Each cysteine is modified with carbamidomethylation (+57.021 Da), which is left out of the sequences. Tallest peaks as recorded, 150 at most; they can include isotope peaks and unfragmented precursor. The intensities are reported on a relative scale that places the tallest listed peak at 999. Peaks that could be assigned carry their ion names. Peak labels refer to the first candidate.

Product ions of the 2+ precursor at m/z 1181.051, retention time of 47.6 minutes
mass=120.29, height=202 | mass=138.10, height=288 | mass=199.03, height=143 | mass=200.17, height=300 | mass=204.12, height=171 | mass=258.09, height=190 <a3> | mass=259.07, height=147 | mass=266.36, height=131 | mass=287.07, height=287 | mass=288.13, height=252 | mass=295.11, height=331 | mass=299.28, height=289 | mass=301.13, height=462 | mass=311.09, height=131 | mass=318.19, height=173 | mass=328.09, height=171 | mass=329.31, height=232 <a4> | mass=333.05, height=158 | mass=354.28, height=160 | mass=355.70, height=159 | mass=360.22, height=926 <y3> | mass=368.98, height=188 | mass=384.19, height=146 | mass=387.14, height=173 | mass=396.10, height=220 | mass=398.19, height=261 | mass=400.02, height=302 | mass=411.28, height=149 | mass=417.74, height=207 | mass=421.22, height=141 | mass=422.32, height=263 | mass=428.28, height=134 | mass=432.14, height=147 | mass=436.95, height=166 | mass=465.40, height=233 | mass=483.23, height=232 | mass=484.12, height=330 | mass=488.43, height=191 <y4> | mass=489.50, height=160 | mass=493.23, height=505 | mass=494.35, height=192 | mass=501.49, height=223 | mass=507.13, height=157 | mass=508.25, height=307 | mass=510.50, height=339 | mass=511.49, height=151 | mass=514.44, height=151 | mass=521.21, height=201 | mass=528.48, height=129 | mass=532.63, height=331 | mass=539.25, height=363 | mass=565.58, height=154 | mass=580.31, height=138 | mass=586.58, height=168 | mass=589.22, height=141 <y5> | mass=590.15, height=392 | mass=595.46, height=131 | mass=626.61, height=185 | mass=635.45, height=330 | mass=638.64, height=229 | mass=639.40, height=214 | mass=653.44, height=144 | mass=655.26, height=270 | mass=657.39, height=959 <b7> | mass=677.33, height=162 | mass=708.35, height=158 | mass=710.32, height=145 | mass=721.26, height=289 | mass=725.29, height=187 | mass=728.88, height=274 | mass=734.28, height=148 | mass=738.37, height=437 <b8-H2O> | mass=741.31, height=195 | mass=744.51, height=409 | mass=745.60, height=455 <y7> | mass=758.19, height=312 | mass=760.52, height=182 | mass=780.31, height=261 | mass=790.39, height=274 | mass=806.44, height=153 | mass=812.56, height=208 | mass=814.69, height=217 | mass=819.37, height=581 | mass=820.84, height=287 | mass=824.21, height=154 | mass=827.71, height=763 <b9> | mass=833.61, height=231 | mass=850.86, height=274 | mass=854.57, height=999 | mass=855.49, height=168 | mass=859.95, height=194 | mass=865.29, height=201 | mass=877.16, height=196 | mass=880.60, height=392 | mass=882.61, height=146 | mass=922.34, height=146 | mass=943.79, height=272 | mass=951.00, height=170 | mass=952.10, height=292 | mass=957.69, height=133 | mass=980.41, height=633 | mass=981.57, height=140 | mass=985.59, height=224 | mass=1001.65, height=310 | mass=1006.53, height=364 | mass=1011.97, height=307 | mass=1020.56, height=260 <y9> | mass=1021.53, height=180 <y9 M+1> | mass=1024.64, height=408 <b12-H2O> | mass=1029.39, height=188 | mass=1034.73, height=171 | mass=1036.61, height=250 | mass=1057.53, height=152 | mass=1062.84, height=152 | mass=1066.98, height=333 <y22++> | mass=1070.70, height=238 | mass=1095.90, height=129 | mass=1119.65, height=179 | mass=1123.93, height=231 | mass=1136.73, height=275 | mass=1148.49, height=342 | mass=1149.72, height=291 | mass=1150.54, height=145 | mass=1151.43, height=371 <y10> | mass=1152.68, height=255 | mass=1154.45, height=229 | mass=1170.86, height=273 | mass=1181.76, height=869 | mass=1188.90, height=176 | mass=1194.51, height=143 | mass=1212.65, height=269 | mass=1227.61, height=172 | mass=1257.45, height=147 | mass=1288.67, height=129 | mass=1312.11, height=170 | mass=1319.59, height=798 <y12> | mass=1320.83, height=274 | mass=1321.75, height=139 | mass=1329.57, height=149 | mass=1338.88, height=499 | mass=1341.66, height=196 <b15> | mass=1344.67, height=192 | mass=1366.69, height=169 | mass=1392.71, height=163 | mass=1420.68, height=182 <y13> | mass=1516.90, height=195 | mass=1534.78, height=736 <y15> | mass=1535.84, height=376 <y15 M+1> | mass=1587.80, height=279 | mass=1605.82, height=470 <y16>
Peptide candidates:
1) EVGATAQVAGGTPAMCDGVTQGQR [0.99]
Elemental formula: C94H157N31O36S2
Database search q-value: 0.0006
Protein: Phosphogluconate dehydratase (edd, A0AAX3WNH0)
Residues: 99-122
Organism: Methylorubrum extorquens
Order taken from the database: E1-V2, G3-Q7, P13-A14, C16-D17, G18-V19, G22-R24

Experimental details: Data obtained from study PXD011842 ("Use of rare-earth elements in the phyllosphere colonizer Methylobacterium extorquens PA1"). Sample source (organism): Methylorubrum extorquens PA1. The protease here was trypsin. Precursors were fragmented using HCD; instrument: Orbitrap Fusion. Expect fragment mass errors of up to 0.5 m/z.